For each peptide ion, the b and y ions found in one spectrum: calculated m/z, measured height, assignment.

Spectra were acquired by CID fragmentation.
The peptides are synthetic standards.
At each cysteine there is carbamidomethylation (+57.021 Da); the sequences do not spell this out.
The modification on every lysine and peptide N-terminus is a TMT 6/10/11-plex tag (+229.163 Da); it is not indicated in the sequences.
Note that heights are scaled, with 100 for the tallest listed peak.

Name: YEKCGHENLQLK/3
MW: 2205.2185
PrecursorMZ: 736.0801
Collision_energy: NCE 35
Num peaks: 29
365.7549 3 y4++
376.2757 34 y1
393.2336 6 b1
422.7763 2 y5++
440.2707 6 b3++
489.3598 35 y2
520.2859 9 b4++
522.2761 15 b2
548.7967 11 b5++
555.8271 5 y7++
584.3378 2 y8++
617.4184 100 y3
664.3531 3 y9++
681.8475 88 b7++
738.8689 15 b8++
795.4109 55 b9++
842.9821 35 y10++
844.5453 48 y5
859.4402 72 b10++
879.5340 3 b3
907.5034 23 y11++
915.9823 32 b11++
973.5880 23 y6
1039.5647 3 b4
1096.5862 6 b5
1110.6469 5 y7
1167.6683 5 y8
1233.6450 3 b6
1327.6990 2 y9

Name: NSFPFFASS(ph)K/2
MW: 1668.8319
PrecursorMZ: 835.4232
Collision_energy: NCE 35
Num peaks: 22
344.2131 31 b1
376.2757 99 y1
431.2452 30 b2
498.2437 3 y6++
543.2741 10 y2
546.7701 6 y7++
578.3136 100 b3
620.3043 8 y8++
630.3062 11 y3
663.8203 8 y9++
675.3663 40 b4
701.3433 22 y4
822.4348 18 b5
848.4117 11 y5
969.5032 34 b6
995.4800 43 y6
1040.5403 30 b7
1092.5328 54 y7
1127.5723 10 b8
1239.6012 8 y8
1294.5707 15 b9
1326.6333 16 y9

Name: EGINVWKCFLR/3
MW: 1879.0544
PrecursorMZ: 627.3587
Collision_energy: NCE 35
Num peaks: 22
175.1190 1 y1
288.2030 2 y2
359.2128 12 b1
416.2343 12 b2
435.2714 5 y3
476.7836 7 y5++
529.3184 18 b3
569.8233 19 y6++
595.3021 25 y4
619.3575 9 y7++
643.3613 94 b4
676.3790 20 y8++
723.4024 49 b8++
732.9210 7 y9++
742.4297 35 b5
761.4317 71 y10++
796.9366 76 b9++
853.4786 100 b10++
928.5090 6 b6
952.5600 10 y5
1138.6393 8 y6
1351.7506 1 y8

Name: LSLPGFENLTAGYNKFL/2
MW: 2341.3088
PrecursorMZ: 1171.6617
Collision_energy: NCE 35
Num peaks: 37
343.2543 4 b1
430.2863 23 b2
543.3704 42 b3
636.4282 6 y3
640.4232 2 b4
685.3875 1 y10++
697.4446 4 b5
749.9088 1 y11++
750.4711 11 y4
823.4430 3 y12++
844.5130 7 b6
851.9537 2 y13++
900.4801 18 y14++
913.5345 9 y5
957.0222 3 y15++
970.5559 26 y6
973.5556 17 b7
1000.5381 3 y16++
1032.5801 43 b15++
1041.5930 15 y7
1087.5985 11 b8
1106.1144 54 b16++
1142.6407 25 y8
1200.6826 11 b9
1255.7247 5 y9
1301.7302 7 b10
1369.7677 20 y10
1372.7673 13 b11
1429.7888 3 b12
1498.8103 9 y11
1592.8522 6 b13
1645.8788 6 y12
1702.9001 7 y13
1706.8951 3 b14
1799.9530 100 y14
1913.0370 4 y15
2000.0691 3 y16

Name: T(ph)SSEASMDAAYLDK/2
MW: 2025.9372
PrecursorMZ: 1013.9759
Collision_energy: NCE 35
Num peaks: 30
376.2757 74 y1
411.1842 15 b1
491.3027 10 y2
498.2162 3 b2
585.2483 3 b3
604.3867 19 y3
657.3340 3 y10++
714.2909 12 b4
721.8553 2 y11++
765.3714 3 y12++
767.4501 29 y4
785.3280 21 b5
808.8874 27 y13++
838.4872 16 y5
872.3600 3 b6
909.5243 100 y6
1003.4005 2 b7
1024.5513 16 y7
1118.4275 56 b8
1155.5917 16 y8
1189.4646 9 b9
1242.6238 27 y9
1260.5017 10 b10
1313.6609 30 y10
1423.5649 15 b11
1442.7035 8 y11
1529.7355 17 y12
1536.6490 6 b12
1616.7676 37 y13
1651.6760 29 b13

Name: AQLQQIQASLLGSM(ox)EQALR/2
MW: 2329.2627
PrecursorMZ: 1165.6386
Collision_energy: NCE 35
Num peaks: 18
429.2659 1 b2
487.2987 1 y4
542.3500 1 b3
670.4086 2 b4
798.4671 3 b5
907.4302 2 y8
911.5512 4 b6
1020.5143 1 y9
1039.6097 3 b7
1110.6469 3 b8
1133.5983 100 y10
1197.6790 1 b9
1220.6304 2 y11
1291.6675 2 y12
1310.7629 1 b10
1419.7261 2 y13
1423.8470 3 b11
1532.8101 1 y14

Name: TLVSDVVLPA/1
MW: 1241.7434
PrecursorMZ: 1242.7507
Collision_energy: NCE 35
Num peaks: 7
444.3019 2 b2
543.3704 3 b3
745.4293 16 b5
844.4977 17 b6
943.5662 47 b7
1056.6503 100 b8
1153.7030 8 b9

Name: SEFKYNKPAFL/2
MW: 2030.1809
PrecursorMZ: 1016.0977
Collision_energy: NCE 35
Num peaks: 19
446.2448 5 b2
447.2602 3 y4
593.3132 3 b3
614.3423 2 b6++
719.9448 2 y8++
792.9713 100 b7++
804.5181 17 y5
841.4977 8 b8++
858.0002 7 y10++
877.0162 35 b9++
918.5610 9 y6
950.5712 78 b4
1081.6244 11 y7
1113.6345 7 b5
1227.6774 13 b6
1438.8822 4 y8
1584.9353 7 b7
1585.9507 6 y9
1714.9933 2 y10

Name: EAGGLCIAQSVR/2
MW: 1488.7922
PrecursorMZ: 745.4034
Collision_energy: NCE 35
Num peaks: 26
274.1874 5 y2
337.2032 1 y6++
359.2128 86 b1
361.2194 13 y3
417.2185 4 y7++
430.2499 50 b2
473.7606 10 y8++
487.2714 35 b3
489.2780 20 y4
502.2713 7 y9++
530.7820 10 y10++
544.2928 40 b4
560.3151 25 y5
657.3769 53 b5
673.3992 22 y6
817.4075 82 b6
833.4298 42 y7
930.4916 61 b7
946.5139 19 y8
1001.5287 58 b8
1003.5353 33 y9
1060.5568 79 y10
1129.5873 47 b9
1131.5939 100 y11
1216.6194 17 b10
1315.6877 29 b11

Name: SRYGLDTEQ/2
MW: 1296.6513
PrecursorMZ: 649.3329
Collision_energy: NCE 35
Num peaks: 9
403.7397 2 b5++
461.2532 100 b6++
473.3033 2 b2
511.7770 5 b7++
576.2983 24 b8++
806.4722 1 b5
921.4991 4 b6
1022.5468 1 b7
1151.5895 4 b8

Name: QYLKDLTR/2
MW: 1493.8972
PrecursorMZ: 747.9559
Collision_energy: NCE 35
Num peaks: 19
276.1666 1 y2
358.2288 9 b1
389.2507 61 y3
487.8134 3 y6++
496.3207 2 b4++
504.2776 8 y4
521.2921 10 b2
553.8342 50 b5++
569.3451 10 y7++
610.3762 12 b6++
634.3762 14 b3
660.9000 29 b7++
861.5355 7 y5
974.6196 11 y6
991.6341 10 b4
1106.6610 100 b5
1137.6830 25 y7
1219.7451 4 b6
1320.7927 18 b7

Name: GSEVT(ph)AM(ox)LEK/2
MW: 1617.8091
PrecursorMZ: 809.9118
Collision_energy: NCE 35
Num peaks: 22
287.1917 5 b1
374.2237 10 b2
376.2757 75 y1
418.7411 2 y5++
503.2663 50 b3
505.3183 34 y2
509.2481 2 y6++
558.7823 4 y7++
602.3347 30 b4
618.4024 47 y3
623.3036 7 y8++
666.8196 3 y9++
765.4378 54 y4
783.3487 20 b5
836.4749 100 y5
854.3858 8 b6
1001.4212 19 b7
1017.4889 18 y6
1114.5052 6 b8
1116.5574 14 y7
1243.5479 29 b9
1332.6320 3 y9